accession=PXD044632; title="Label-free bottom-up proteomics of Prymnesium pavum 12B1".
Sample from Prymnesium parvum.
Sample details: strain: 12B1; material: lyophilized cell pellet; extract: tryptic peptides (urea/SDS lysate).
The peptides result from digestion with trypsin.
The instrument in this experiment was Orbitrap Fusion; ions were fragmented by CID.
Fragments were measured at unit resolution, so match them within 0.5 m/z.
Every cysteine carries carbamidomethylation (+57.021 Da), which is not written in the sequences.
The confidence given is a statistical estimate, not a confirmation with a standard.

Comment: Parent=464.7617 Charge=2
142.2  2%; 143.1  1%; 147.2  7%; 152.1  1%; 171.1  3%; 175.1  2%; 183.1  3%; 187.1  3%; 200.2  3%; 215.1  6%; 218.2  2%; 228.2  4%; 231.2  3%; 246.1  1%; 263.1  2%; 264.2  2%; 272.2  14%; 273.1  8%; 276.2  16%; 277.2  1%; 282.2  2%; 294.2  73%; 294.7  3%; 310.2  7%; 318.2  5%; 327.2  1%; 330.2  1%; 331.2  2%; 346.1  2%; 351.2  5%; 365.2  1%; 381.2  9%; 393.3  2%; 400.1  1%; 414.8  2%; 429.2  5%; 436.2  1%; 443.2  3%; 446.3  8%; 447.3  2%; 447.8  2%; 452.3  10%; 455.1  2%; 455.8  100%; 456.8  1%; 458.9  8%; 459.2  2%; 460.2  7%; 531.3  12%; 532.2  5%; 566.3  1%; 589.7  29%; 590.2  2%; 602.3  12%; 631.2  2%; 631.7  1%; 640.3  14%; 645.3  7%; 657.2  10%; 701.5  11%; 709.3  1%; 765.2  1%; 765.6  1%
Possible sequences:
1. QVVAANQAK: 0.99
Modifications: none
Formula: C39H69N13O13
Theoretical neutral mass: 927.5138 Da
Explained intensity: 41%
Bond coverage: 5 of 8
Source protein: Glutamyl-tRNA reductase (AB1Y20_010483, A0AB34IS26)
Organism: Prymnesium parvum
Observed mass: 927.509 Da
Peak labels:
y1	147.2
b2	228.2
b3-NH3	310.2
b4-NH3	381.2
y4-NH3	443.2
b5-NH3	452.3
precursor-H2O^2	455.8
y4	460.2
y5	531.3
y5 13C	532.2
y6	602.3
y7	701.5